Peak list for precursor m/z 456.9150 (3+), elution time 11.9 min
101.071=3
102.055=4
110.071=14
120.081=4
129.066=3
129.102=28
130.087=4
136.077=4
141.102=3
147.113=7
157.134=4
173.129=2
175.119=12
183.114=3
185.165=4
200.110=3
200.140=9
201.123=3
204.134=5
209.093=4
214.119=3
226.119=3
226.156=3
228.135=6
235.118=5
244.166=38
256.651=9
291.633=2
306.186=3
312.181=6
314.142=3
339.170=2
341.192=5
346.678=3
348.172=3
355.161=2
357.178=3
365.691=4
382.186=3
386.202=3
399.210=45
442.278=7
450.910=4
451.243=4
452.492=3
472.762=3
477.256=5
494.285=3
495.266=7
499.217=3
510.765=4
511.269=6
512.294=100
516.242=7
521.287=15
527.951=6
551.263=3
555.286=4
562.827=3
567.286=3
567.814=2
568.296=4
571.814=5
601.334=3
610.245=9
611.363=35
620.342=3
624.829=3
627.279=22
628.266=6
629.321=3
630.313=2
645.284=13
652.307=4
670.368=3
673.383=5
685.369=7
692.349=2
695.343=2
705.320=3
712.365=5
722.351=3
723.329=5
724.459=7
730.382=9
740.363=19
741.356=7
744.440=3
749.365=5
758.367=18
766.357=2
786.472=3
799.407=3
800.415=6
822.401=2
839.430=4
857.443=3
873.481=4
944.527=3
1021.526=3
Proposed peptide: EDKSGQLVLSHR
Estimated confidence: 0.99
PTMs: none
Elemental formula: C57H97N19O20
Calculated mass: 1367.7157 Da
Error: +5.4 ppm
Bonds covered: 8 of 11
From protein: Small ribosomal subunit protein bS1 (Celly_0178, F0RGI8)
Species: Cellulophaga lytica
Neutral mass: 1367.723 Da
Stretches of unproven order: K3-Q6
Fragment annotation:
  101.07 imm. Q
  102.06 a(1)
  110.07 imm. H
  173.13 internal LS-28
  175.12 y(1)
  183.11 internal LS-18
  200.11 y(3)^2
  201.12 internal LS
  256.65 y(4)^2
  306.19 y(5)^2
  312.18 y(2)
  314.14 b(6)-18^2
  355.16 b(3)-18
  382.19 y(3)-17
  386.20 internal SGQL
  399.21 y(3)
  450.91 prec-18^3
  451.24 prec-17^3
  477.26 b(9)-17^2
  494.29 y(4)-18
  495.27 y(4)-17
  499.22 b(5)-18
  512.29 y(4)
  562.83 y(10)^2
  611.36 y(5)
  620.34 y(11)^2
  627.28 b(6)-18
  628.27 b(6)-17
  645.28 b(6)
  740.36 b(7)-18
  758.37 b(7)
  839.43 b(8)-18
  857.44 b(8)
Probably co-isolated: NKPHVNIGTIGHVDHGK/4 at m/z 456.50, with y(1) 147.11, y(2) 204.13, y(3) 341.19, y(5) 555.29, y(6) 692.35, y(7) 749.37

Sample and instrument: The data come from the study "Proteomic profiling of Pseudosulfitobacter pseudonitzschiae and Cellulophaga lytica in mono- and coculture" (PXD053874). Organisms in this study: Cellulophaga lytica and Pseudosulfitobacter pseudonitzschiae. Digestion enzyme: trypsin. Setup: Orbitrap Exploris 480, HCD.